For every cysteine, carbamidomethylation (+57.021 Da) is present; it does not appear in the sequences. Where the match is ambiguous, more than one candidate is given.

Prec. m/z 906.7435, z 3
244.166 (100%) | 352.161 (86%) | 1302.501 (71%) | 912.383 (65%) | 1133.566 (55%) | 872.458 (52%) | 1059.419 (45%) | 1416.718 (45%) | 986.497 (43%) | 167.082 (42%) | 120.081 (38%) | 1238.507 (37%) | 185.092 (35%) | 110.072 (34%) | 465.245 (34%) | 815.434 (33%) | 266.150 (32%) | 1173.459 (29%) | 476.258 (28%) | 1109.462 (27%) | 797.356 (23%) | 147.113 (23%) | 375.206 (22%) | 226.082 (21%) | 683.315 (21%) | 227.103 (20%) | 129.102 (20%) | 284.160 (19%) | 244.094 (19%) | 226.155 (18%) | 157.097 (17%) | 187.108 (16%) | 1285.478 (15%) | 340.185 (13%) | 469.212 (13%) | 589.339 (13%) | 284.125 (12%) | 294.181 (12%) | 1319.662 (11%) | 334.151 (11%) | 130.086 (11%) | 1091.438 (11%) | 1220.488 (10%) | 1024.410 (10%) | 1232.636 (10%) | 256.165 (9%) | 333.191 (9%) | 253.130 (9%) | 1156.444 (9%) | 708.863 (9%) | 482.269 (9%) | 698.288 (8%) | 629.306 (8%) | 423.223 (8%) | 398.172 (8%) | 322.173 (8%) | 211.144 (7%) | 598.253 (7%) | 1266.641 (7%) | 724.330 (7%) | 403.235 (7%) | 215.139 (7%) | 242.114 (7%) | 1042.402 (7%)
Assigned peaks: 110.072 is imm H | 120.081 is imm F | 129.102 is y1-H2O | 130.086 is y1-NH3 | 147.113 is y1 | 157.097 is PS-CO internal | 167.082 is PS-H2O internal | 185.092 is PS internal | 187.108 is a2 | 215.139 is IT internal | 226.082 is NE-H2O internal | 226.155 is y2-H2O | 227.103 is EP internal | 244.094 is NE internal | 244.166 is y2 | 266.150 is PSV-H2O internal | 284.125 is GPE internal | 284.160 is PSV internal | 322.173 is PEI-H2O internal | 334.151 is b3-H2O | 340.185 is PEI internal | 352.161 is b3 | 375.206 is y3 | 465.245 is b4 | 476.258 is y4 | 589.339 is y5 | 683.315 is b5 | 708.863 is y13²⁺ | 797.356 is b6 | 815.434 is y7 | 872.458 is y8 | 912.383 is b7 | 986.497 is y9 | 1042.402 is b8-NH3 | 1059.419 is b8 | 1109.462 is b9-CH4SO | 1133.566 is y10 | 1156.444 is b9-NH3 | 1173.459 is b9 | 1232.636 is y11 | 1238.507 is b10-CH4SO | 1285.478 is b10-NH3 | 1302.501 is b10 | 1319.662 is y12 | 1416.718 is y13
Peptide: DVHIW(diox)NDM(ox)NEPSVFNGPEITMPK
Posterior probability: 0.85
Monoisotopic mass: 2717.2102 Da; Share of listed intensity explained: 89%; Order not shown by the fragments: D1-H3, P17-E18

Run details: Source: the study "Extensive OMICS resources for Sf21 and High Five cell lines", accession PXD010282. The study covers Spodoptera frugiperda and Trichoplusia ni. Experimental condition: strain: Sf21; material: cells; extract: tryptic peptides, high pH reversed-phase prefractionated; method: MaxQuant Andromeda peak list, HCD FTMS. Peptides were generated by digestion with trypsin. The software merged each recognised isotope cluster into one peak at charge 1.